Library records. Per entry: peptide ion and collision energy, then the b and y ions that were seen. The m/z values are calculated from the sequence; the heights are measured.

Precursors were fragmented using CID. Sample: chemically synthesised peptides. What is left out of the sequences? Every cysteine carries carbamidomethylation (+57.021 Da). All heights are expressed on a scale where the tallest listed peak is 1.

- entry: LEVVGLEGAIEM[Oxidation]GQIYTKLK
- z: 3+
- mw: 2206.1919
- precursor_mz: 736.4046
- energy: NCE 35
#Peak m/z|relative abundance|Ion
243.134|0.773|b(2)
245.173|0.008|y(4)^2
260.197|0.013|y(2)
342.202|0.595|b(3)
383.247|0.009|y(6)^2
388.292|0.006|y(3)
441.271|0.308|b(4)
489.340|0.030|y(4)
498.292|0.143|b(5)
611.376|0.158|b(6)
613.826|0.054|y(10)^2
652.403|0.059|y(5)
670.368|0.178|y(11)^2
705.887|0.089|y(12)^2
740.419|0.008|b(7)
765.487|0.016|y(6)
797.440|0.054|b(8)
798.919|1.000|y(14)^2
855.461|0.682|y(15)^2
868.477|0.033|b(9)
893.545|0.019|y(7)
974.508|0.041|b(18)^2
981.562|0.048|b(10)
1097.602|0.020|y(9)
1110.604|0.009|b(11)
1226.645|0.026|y(10)
1257.640|0.006|b(12)
1314.661|0.005|b(13)
1339.729|0.001|y(11)
1467.788|0.004|y(13)
1555.804|0.001|b(15)

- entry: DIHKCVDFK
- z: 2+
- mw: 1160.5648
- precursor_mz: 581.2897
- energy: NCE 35
#Peak m/z|relative abundance|Ion
229.118|0.004|b(2)
254.642|0.001|y(4)^2
294.181|0.610|y(2)
334.657|0.001|y(5)^2
366.177|0.109|b(3)
377.189|0.002|b(6)^2
398.705|0.003|y(6)^2
409.208|0.038|y(3)
434.703|0.011|b(7)^2
467.234|0.549|y(7)^2
494.272|0.093|b(4)
508.237|0.049|b(8)^2
508.277|0.049|y(4)
523.776|0.338|y(8)^2
654.303|0.024|b(5)
668.307|0.176|y(5)
753.371|0.103|b(6)
796.402|0.235|y(6)
868.398|1.000|b(7)
933.461|0.056|y(7)
1015.467|0.091|b(8)

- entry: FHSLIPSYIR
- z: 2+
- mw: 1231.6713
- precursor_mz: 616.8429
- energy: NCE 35
#Peak m/z|relative abundance|Ion
175.119|0.002|y(1)
285.135|0.528|b(2)
288.203|0.006|y(2)
318.179|0.004|y(5)^2
348.197|0.009|b(6)^2
372.167|0.099|b(3)
431.263|0.010|y(7)^2
451.266|0.018|y(3)
473.245|0.005|b(8)^2
474.779|0.004|y(8)^2
485.251|0.084|b(4)
529.787|0.016|b(9)^2
538.298|0.012|y(4)
543.309|0.107|y(9)^2
598.335|0.590|b(5)
635.351|0.773|y(5)
695.388|0.009|b(6)
748.435|0.184|y(6)
782.420|0.005|b(7)
861.519|0.233|y(7)
945.483|0.006|b(8)
948.551|1.000|y(8)
1058.567|0.019|b(9)
1085.610|0.007|y(9)

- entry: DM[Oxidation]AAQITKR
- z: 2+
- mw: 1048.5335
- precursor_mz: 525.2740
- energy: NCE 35
#Peak m/z|relative abundance|Ion
175.119|0.068|y(1)
259.176|0.001|y(4)^2
263.070|0.100|b(2)
303.214|0.036|y(2)
323.206|0.001|y(5)^2
334.107|0.110|b(3)
358.724|0.021|y(6)^2
394.243|0.124|y(7)^2
404.262|0.134|y(3)
405.144|0.081|b(4)
467.761|1.000|y(8)^2
533.202|0.021|b(5)
645.404|0.220|y(5)
646.286|0.091|b(6)
716.441|0.188|y(6)
747.334|0.016|b(7)
787.478|0.242|y(7)
875.429|0.018|b(8)

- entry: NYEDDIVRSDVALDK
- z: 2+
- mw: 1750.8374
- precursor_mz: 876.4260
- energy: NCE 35
#Peak m/z|relative abundance|Ion
262.140|0.124|y(2)
278.114|0.045|b(2)
374.198|0.015|y(7)^2
375.224|0.354|y(3)
407.156|0.053|b(3)
446.261|0.286|y(4)
452.248|0.005|y(8)^2
501.783|0.011|y(9)^2
503.235|0.026|b(8)^2
522.183|0.041|b(4)
545.329|0.624|y(5)
546.751|0.144|b(9)^2
558.325|0.116|y(10)^2
604.265|0.040|b(10)^2
615.838|0.430|y(11)^2
637.210|0.098|b(5)
653.799|0.039|b(11)^2
660.356|0.063|y(6)
673.352|0.195|y(12)^2
689.318|0.074|b(12)^2
737.873|0.194|y(13)^2
747.388|0.295|y(7)
750.294|0.122|b(6)
803.373|0.127|b(14)^2
849.362|0.084|b(7)
903.489|0.198|y(8)
1002.558|0.199|y(9)
1005.464|0.156|b(8)
1092.496|0.067|b(9)
1115.642|0.299|y(10)
1207.523|1.000|b(10)
1230.669|0.164|y(11)
1306.591|0.451|b(11)
1345.696|0.095|y(12)
1377.628|0.451|b(12)
1474.738|0.117|y(13)
1490.712|0.458|b(13)
1605.739|0.420|b(14)